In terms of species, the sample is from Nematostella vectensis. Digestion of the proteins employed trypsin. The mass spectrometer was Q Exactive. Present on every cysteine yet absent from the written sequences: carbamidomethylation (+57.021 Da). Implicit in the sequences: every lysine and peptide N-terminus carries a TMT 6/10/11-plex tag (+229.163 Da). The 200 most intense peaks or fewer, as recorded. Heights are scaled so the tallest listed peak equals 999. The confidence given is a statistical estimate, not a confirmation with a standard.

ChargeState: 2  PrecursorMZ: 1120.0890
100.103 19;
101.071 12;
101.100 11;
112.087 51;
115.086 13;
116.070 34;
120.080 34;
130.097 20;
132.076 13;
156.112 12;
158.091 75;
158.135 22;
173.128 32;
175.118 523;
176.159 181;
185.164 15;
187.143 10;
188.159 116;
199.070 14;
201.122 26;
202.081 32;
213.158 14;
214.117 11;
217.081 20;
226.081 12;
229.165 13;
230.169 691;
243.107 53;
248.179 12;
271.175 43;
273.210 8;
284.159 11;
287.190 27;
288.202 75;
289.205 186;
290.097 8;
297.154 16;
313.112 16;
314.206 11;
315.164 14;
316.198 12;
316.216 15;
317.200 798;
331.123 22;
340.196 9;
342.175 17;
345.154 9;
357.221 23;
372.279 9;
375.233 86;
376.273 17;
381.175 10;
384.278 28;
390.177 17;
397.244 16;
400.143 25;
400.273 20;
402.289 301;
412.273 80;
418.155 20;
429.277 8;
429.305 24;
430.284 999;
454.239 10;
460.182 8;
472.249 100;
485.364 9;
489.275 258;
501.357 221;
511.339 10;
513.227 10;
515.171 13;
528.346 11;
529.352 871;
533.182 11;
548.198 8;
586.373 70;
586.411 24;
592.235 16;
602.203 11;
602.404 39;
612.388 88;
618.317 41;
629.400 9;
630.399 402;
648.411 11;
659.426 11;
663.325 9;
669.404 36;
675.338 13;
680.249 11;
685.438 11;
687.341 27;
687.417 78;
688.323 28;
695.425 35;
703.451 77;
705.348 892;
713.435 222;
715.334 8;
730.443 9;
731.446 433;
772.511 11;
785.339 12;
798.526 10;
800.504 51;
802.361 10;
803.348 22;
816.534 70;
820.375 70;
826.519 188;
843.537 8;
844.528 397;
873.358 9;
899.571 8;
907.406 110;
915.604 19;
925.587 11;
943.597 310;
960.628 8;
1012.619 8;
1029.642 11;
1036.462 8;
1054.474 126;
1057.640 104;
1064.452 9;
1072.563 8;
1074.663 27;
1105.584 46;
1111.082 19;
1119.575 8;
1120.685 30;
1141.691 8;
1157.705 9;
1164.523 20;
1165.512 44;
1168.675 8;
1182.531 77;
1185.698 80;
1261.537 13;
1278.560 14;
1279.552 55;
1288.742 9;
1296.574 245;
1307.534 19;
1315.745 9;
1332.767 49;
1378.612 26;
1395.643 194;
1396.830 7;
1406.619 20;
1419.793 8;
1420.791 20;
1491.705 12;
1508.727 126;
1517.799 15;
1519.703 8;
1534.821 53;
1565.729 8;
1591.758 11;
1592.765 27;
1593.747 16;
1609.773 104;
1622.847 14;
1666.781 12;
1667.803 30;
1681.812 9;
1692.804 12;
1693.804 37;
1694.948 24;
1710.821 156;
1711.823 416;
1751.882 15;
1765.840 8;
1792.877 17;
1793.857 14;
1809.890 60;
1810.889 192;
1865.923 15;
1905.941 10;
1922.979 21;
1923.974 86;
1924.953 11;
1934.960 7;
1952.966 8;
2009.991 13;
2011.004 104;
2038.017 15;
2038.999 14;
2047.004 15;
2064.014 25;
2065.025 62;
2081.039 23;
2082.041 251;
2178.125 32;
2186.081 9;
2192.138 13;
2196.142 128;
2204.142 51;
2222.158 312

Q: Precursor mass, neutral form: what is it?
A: 2238.163 Da, calculated as (m/z − 1.00728) × 2.

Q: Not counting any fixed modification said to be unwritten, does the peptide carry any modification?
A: No, none.

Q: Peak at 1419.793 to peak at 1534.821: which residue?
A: It works out to 115.028, which fits aspartate (D) (residue mass 115.027).

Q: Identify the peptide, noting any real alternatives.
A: SLVTTLVNQFSDSENSIR
Confidence: 0.99

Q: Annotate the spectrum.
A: 175.118 y1 +R; 288.202 y2 +I; 375.233 y3 +S; 489.275 y4 +N; 618.317 y5 +E; 705.348 y6 +S; 820.375 y7 +D; 907.406 y8 +S; 1054.474 y9 +F; 1182.531 y10 +Q; 1296.574 y11 +N; 1395.643 y12 +V; 1508.727 y13 +L; 1609.773 y14 +T; 1710.821 y15 +T; 1809.890 y16 +V; 1922.979 y17 +L; 317.200 b1 +S; 430.284 b2 +L; 529.352 b3 +V; 630.399 b4 +T; 731.446 b5 +T; 844.528 b6 +L; 943.597 b7 +V; 1057.640 b8 +N; 1185.698 b9 +Q; 1332.767 b10 +F; 1419.793 b11 +S; 1534.821 b12 +D; 158.091 y1-NH3; 271.175 y2-NH3; 357.221 y3-H2O; 472.249 y4-NH3; 687.341 y6-H2O; 688.323 y6-NH3; 802.361 y7-H2O; 803.348 y7-NH3; 1036.462 y9-H2O; 1164.523 y10-H2O; 1165.512 y10-NH3; 1278.560 y11-H2O; 1279.552 y11-NH3; 1378.612 y12-NH3; 1491.705 y13-NH3; 1591.758 y14-H2O; 1692.804 y15-H2O; 1693.804 y15-NH3; 1792.877 y16-NH3; 1905.941 y17-NH3; 412.273 b2-H2O; 511.339 b3-H2O; 612.388 b4-H2O; 713.435 b5-H2O; 826.519 b6-H2O; 925.587 b7-H2O; 1168.675 b9-NH3; 1315.745 b10-NH3; 1517.799 b12-NH3; 1934.960 b16-NH3; 289.205 a1; 402.289 a2; 501.357 a3; 602.404 a4; 703.451 a5; 816.534 a6; 915.604 a7; 1029.642 a8; 1157.705 a9; 1111.082 precursor-H2O++; 173.128 int VT-CO; 185.164 int LV-CO; 199.070 int SE-H2O; 201.122 int VT; 202.081 int NS; 213.158 int LV; 214.117 int VN; 217.081 int SE; 243.107 int NQ; 290.097 int SDS; 297.154 int NSI-H2O; 313.112 int SEN-H2O; 314.206 int LVT; 315.164 int NSI; 331.123 int SEN; 342.175 int VNQ; 390.177 int NQF; 418.155 int SENS; 101.071 immonium Q; 112.087 immonium R-NH3; 120.080 immonium F; 230.169 cleaved tag

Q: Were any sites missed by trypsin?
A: Count: 0.

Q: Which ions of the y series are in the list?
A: y1, y2, y3, y4, y5, y6, y7, y8, y9, y10, y11, y12, y13, y14, y15, y16 and y17.

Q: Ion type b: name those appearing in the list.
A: b1, b2, b3, b4, b5, b6, b7, b8, b9, b10, b11 and b12.